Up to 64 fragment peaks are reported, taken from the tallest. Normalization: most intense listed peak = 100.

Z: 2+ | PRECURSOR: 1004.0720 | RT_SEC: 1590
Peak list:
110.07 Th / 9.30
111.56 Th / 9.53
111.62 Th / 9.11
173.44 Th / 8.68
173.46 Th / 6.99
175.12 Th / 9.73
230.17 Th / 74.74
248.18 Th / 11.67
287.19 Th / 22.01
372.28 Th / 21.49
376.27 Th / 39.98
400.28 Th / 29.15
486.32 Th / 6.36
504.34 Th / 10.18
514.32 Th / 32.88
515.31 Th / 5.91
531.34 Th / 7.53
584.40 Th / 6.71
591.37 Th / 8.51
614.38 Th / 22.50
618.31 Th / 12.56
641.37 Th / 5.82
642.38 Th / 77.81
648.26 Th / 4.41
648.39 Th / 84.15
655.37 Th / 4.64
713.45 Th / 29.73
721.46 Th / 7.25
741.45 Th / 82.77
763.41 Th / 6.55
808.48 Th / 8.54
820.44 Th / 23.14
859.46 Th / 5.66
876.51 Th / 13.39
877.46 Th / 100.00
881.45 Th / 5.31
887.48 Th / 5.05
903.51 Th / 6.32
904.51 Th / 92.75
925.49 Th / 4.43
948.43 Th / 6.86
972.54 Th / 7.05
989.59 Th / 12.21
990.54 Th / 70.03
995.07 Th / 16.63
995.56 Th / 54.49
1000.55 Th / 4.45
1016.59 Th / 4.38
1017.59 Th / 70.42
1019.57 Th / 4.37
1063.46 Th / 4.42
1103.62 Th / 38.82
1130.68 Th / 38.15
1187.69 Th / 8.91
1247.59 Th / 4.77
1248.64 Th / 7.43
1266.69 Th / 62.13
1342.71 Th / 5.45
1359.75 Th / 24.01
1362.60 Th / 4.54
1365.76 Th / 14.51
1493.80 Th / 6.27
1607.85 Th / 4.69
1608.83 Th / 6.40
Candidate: [TMT6plex]-GINQVYIIGGDGSQK[TMT6plex]
Match probability: 90%
Molecular formula: C83[13C]8H149N21[15N]2O27
Calculated monoisotopic mass: 2006.1202 Da
Share of listed intensity explained: 85%
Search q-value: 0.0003
Neutral mass: 2006.129 Da
Fragment annotation: {"877.46": "y7", "904.51": "b6", "648.39": "y4", "741.45": "b5", "642.38": "b4", "230.17": "whole tag", "1017.59": "b7", "990.54": "y8", "1266.69": "y10", "995.56": "precursor-17^2", "376.27": "y1", "1103.62": "y9", "1130.68": "b8", "514.32": "b3", "713.45": "a5", "400.28": "b2", "1359.75": "b11", "820.44": "y6", "614.38": "a4", "287.19": "b1", "372.28": "a2", "995.07": "precursor-18^2", "1365.76": "y11", "876.51": "a6", "504.34": "y2", "1187.69": "b9", "591.37": "y3", "972.54": "y8-18", "763.41": "y5", "486.32": "a3", "1493.80": "y12", "1342.71": "b11-17", "887.48": "b6-17", "1607.85": "y13"}

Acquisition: organism=Arabidopsis thaliana. Experimental condition: material: seedling. enzyme=trypsin. MS/MS on Q Exactive, fragmentation by HCD.